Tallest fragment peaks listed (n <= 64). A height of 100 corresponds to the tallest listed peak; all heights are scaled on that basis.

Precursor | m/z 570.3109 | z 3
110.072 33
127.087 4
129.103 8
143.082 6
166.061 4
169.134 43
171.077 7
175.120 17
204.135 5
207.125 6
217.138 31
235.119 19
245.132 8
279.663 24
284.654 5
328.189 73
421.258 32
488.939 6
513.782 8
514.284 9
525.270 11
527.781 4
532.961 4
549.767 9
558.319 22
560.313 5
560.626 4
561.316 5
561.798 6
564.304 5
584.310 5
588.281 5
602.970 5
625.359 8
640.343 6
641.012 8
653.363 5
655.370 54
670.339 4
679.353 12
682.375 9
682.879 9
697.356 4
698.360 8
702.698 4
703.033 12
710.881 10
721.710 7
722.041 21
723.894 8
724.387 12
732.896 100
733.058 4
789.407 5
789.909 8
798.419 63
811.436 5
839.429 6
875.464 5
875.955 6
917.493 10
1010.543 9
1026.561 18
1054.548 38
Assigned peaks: {"y1 +R": 175.120, "y3 +FV": 421.258, "y4 +H": 558.319, "y4++": 279.663, "y5 +P": 655.370, "y5++": 328.189, "y10++": 625.359, "y11++ +N": 682.375, "y12++ +T": 732.896, "y12+++": 488.939, "y13++ +M": 798.419, "b2 +LM": 245.132, "b8": 917.493, "b9 +H": 1054.548, "b9++": 527.781, "y7-H2O": 875.464, "y12-H2O++": 723.894, "y12-NH3++": 724.387, "y13-H2O++": 789.407, "y13-NH3++": 789.909, "a2": 217.138, "a9": 1026.561, "parent-H2O+++": 564.304, "internal HP-CO": 207.125, "internal HP": 235.119, "imm H": 110.072, "y11++ M+1": 682.879}
Likeliest peptide: LMTNLRSTHPHFVR - probable
PTMs: none; Calculated mass: 1707.8991 Da; Error: +6.9 ppm; Matched intensity: 68%; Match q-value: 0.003; Measured neutral mass: 1707.911 Da; Residues whose order the peaks leave open: L5-T8, F12-V13

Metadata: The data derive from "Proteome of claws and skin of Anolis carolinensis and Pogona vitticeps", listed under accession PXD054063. The study's record names Anolis carolinensis and Pogona vitticeps. The sample: material: back skin. The digesting enzyme was trypsin. Note that the data were acquired on Orbitrap Exploris 480 with HCD fragmentation.